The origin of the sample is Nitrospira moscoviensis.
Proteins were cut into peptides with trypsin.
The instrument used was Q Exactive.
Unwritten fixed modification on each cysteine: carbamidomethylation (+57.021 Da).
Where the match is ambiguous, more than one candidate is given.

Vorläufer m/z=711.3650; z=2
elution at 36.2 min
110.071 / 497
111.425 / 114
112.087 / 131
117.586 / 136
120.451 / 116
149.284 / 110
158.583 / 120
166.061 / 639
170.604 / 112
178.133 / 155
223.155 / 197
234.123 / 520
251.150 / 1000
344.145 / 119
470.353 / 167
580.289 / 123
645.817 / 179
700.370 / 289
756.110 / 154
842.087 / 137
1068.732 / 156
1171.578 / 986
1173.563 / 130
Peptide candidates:
1) LHPSTWPNSGIGR (60%)
Neutral mass: 1420.715 Da
Interpreted peaks:
110.071 / 497 immonium H
111.425 / 114 n/a
112.087 / 131 immonium R-NH3
117.586 / 136 n/a
120.451 / 116 n/a
149.284 / 110 n/a
158.583 / 120 n/a
166.061 / 639 n/a
170.604 / 112 n/a
178.133 / 155 n/a
223.155 / 197 a2
234.123 / 520 n/a
251.150 / 1000 b2
344.145 / 119 n/a
470.353 / 167 n/a
580.289 / 123 n/a
645.817 / 179 y12-H2O++
700.370 / 289 y7
756.110 / 154 n/a
842.087 / 137 n/a
1068.732 / 156 n/a
1171.578 / 986 y11
1173.563 / 130 b11-NH3